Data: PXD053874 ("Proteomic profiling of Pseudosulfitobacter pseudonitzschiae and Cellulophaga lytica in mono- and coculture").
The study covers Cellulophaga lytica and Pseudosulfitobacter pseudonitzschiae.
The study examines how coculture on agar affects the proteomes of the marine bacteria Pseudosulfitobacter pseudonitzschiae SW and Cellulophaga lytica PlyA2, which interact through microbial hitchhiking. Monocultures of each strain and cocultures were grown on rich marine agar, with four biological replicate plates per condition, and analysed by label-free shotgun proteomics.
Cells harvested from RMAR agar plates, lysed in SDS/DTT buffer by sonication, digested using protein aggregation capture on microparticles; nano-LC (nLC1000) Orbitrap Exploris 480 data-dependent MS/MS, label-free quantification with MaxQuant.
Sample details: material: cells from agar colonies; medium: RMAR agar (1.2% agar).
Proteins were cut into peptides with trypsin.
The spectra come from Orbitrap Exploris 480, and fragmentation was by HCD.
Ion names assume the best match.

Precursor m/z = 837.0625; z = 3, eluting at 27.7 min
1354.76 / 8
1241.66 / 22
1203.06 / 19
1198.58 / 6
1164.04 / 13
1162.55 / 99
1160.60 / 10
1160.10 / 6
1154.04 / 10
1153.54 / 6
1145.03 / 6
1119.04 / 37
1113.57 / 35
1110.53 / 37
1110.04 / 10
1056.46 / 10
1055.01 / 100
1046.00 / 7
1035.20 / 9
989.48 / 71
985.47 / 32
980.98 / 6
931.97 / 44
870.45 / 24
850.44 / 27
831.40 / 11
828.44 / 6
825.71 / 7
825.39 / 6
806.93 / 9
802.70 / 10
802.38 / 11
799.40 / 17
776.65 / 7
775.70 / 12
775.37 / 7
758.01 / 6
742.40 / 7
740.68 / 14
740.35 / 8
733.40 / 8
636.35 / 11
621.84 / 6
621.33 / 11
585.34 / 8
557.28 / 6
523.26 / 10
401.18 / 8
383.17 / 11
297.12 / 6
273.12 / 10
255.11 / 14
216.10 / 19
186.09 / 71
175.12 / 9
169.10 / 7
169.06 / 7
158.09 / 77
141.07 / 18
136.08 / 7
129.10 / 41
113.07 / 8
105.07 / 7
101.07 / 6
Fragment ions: 175.12: y1 +R; 523.26: y4 +NYA; 636.35: y5 +L; 799.40: y6 +Y; 870.45: y7 +A; 985.47: y8 +D; 1113.57: y9 +K; 1241.66: y10 +K; 621.33: y10²⁺; 1354.76: y11 +I; 742.40: y12²⁺ +E; 806.93: y13²⁺ +E; 850.44: y14²⁺ +S; 931.97: y15²⁺ +Y; 989.48: y16²⁺ +D; 1055.01: y17²⁺ +M; 1119.04: y18²⁺ +Q; 1162.55: y19²⁺ +S; 775.37: y19³⁺; 186.09: b2 +NA; 273.12: b3 +S; 401.18: b4 +Q; 733.40: y12-H2O²⁺; 980.98: y16-NH3²⁺; 1046.00: y17-H2O²⁺; 1110.04: y18-H2O²⁺; 1110.53: y18-NH3²⁺; 1153.54: y19-H2O²⁺; 1154.04: y19-NH3²⁺; 169.06: b2-NH3; 255.11: b3-H2O; 383.17: b4-H2O; 158.09: a2; 216.10: internal SQ; 101.07: imm(Q); 136.08: imm(Y); 775.70: y19³⁺ 13C
Peptide call: NASQMDYSEEIKKDAYLNYAR (99%)
Modifications: none
Calculated mass: 2508.1591 Da
Precursor mass error: +2.6 ppm
Matched intensity: 77%
Bonds covered: 17 of 20
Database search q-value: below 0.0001
Species: Cellulophaga lytica
Neutral mass: 2508.166 Da